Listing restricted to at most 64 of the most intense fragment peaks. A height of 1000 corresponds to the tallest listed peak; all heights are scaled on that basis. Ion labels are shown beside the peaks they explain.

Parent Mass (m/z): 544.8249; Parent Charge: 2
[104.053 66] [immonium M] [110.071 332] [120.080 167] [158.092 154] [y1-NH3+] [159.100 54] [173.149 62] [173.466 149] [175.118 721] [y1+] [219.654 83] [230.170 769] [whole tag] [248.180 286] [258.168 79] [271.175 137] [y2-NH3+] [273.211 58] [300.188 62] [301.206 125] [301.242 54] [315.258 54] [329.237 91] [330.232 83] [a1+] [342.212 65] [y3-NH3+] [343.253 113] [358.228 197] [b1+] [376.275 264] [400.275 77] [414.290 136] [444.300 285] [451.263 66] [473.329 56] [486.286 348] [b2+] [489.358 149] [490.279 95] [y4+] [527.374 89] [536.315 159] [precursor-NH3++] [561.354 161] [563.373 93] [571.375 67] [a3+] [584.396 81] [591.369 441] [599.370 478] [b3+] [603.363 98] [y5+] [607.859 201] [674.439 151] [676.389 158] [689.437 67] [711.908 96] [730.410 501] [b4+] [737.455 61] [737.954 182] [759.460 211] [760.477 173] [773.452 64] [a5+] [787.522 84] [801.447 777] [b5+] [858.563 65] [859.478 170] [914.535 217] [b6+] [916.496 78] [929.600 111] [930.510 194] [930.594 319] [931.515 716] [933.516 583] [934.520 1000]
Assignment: [TMT6plex]-QQIMALR [firm, 99%]
Mods: a TMT 6/10/11-plex tag on the N-terminus
Chemical formula: C44[13C]4H86N13[15N]O12S
Bond coverage: 6 of 6
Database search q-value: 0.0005
Protein match: Putative polyadenylation factor (CTHT_0057470, G0SCJ6)
Taxon: Chaetomium thermophilum

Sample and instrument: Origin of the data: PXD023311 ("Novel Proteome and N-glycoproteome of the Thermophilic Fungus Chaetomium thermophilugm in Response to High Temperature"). The sample was sourced from Thermochaetoides thermophila. Experimental condition: strain: CGMCC 3.17990; material: mycelium; medium: CCM medium; time: 3 days growth; temperature: 30, 50 and 55 °C mixed in one TMT set; fraction: 7. The digesting enzyme was trypsin. The instrument was Q Exactive Plus, and the fragmentation method was HCD.